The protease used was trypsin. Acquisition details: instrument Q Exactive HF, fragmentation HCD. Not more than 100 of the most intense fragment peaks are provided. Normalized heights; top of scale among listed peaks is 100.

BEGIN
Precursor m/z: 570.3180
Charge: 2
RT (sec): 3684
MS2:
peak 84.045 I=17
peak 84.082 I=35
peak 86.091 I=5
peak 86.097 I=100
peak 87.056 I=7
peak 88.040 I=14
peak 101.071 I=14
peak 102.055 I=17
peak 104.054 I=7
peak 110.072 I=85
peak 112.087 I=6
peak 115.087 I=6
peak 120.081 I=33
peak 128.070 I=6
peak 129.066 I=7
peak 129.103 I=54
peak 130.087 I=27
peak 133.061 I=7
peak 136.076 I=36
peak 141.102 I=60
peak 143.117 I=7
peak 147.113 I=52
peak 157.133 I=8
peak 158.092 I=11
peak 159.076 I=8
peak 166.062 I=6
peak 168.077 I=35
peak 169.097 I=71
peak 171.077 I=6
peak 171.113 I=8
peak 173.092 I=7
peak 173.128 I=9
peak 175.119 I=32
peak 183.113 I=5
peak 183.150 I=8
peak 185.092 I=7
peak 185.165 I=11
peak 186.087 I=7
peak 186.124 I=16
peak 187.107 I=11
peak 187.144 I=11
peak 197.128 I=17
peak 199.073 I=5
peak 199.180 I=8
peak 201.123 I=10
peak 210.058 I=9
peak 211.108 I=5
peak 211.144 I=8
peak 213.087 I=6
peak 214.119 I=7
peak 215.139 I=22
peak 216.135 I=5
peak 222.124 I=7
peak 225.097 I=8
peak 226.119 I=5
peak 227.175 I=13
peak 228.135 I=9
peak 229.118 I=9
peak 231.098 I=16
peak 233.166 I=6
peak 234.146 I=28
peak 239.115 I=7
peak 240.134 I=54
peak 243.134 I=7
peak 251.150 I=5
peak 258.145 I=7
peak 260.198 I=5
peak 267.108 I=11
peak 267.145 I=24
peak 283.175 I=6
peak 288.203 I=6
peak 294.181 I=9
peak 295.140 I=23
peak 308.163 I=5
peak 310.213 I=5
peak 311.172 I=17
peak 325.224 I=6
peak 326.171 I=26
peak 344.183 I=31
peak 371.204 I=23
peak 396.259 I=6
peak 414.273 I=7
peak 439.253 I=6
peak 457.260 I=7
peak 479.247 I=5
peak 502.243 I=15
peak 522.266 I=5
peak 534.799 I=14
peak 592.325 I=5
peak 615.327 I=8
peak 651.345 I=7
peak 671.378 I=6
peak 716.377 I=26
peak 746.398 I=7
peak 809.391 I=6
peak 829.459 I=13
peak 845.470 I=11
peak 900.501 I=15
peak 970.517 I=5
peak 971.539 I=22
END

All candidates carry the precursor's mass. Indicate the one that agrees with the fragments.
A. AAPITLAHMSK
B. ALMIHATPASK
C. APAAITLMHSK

C fits best.

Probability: 99%
Marked peaks:
y1 +K	147.11
y2 +S	234.15
y3 +H	371.20
y4 +M	502.24
y5 +L	615.33
y6 +T	716.38
y7 +I	829.46
y8 +A	900.50
y9 +A	971.54
y10++ +P	534.80
b2 +AP	169.10
b3 +A	240.13
b4 +A	311.17
y1-H2O	129.10
y1-NH3	130.09
y2-H2O	216.14
b3-H2O	222.12
a2	141.10
a4	283.18
internal-IT-CO	187.14
internal-IT-H2O	197.13
internal-IT	215.14
internal-HS	225.10
imm K-NH3	84.08
imm L/I	86.10
imm M	104.05
imm H	110.07